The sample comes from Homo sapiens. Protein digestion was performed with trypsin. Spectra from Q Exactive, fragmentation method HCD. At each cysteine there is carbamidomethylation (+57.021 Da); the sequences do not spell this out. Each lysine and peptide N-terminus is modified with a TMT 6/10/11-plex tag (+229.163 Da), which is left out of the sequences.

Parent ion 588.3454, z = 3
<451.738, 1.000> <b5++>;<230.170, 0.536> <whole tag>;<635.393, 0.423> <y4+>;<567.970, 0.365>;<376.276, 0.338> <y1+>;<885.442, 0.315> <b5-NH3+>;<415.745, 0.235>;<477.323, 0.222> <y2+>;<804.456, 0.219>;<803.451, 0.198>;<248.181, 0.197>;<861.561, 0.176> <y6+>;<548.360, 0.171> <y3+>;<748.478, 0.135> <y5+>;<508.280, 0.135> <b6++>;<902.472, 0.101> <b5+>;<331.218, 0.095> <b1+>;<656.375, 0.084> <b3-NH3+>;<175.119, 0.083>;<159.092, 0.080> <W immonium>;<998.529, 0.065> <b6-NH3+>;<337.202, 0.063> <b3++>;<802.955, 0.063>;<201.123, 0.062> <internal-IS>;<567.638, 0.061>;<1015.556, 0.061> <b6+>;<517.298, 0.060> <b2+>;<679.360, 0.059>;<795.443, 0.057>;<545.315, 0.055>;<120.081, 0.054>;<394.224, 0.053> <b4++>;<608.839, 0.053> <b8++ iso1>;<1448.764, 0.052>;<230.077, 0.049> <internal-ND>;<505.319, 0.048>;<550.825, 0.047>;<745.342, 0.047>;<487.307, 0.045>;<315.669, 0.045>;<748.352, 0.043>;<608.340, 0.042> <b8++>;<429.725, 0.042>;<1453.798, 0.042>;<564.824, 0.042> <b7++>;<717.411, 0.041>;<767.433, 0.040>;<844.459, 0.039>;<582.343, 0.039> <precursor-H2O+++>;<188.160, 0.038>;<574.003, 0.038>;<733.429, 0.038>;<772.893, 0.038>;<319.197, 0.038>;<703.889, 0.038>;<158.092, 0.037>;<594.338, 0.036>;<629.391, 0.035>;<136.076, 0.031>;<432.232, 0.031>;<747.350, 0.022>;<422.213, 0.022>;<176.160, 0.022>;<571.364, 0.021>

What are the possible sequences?
TWRNDLISATK (99%)

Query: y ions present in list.
y1, y2, y3, y4, y5 and y6.

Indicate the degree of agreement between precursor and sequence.
Calculation gives m/z 588.3454, hence an error of 0.0 ppm.

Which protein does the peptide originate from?
Inter-alpha-trypsin inhibitor heavy chain H2 (ITIH2, P19823), residues 357 to 367.